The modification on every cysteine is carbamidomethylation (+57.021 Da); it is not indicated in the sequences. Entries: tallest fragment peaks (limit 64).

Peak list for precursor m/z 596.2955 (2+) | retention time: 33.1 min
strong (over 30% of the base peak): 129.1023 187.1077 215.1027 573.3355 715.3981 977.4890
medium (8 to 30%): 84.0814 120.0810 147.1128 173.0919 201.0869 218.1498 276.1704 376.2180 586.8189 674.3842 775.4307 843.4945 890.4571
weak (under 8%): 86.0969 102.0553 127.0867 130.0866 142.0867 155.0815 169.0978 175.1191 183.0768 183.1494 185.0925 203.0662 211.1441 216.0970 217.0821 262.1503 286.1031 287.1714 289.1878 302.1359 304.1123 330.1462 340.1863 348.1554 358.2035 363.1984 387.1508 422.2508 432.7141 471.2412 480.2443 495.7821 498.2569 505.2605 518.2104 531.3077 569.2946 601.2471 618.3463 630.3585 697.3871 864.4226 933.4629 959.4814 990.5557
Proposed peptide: DVSDTTPITSR
Confidence: 99%
PTMs: none
Formula: C48H82N14O21
Monoisotopic mass: 1190.5779 Da
Share of listed intensity explained: 45%
Backbone bonds with an ion: 8 of 10
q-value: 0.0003
Observed mass: 1190.576 Da
Residues the ladder does not order: D1-V2, P7-I8
What each peak is: 175.1191 = y(1) +R; 262.1503 = y(2) +S; 363.1984 = y(3) +T; 573.3355 = y(5) +PI; 287.1714 = y(5)²⁺; 674.3842 = y(6) +T; 775.4307 = y(7) +T; 890.4571 = y(8) +D; 977.4890 = y(9) +S; 215.1027 = b(2) +DV; 302.1359 = b(3) +S; 518.2104 = b(5) +DT; 959.4814 = y(9)-H2O; 480.2443 = y(9)-H2O²⁺; 601.2471 = b(6)-H2O; 187.1077 = a(2); 183.1494 = internal PI-CO; 203.0662 = internal SD; 211.1441 = internal PI; 217.0821 = internal DT; 286.1031 = internal SDT-H2O; 304.1123 = internal SDT; 86.0969 = imm L/I
Another precursor seems to contribute: EAFKPIESAAK, charge 2, m/z 595.82; its peaks: 147.1128 = y(1); 201.0869 = b(2); 218.1498 = y(2); 289.1878 = y(3); 348.1554 = b(3); 376.2180 = y(4); 505.2605 = y(5); 618.3463 = y(6); 715.3981 = y(7); 843.4945 = y(8); 990.5557 = y(9)

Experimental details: The origin of the sample is Methylocystis hydrogenophila. Experimental condition: strain: SC2; material: cells. Proteins were proteolysed with trypsin. The peptides were measured on Q Exactive.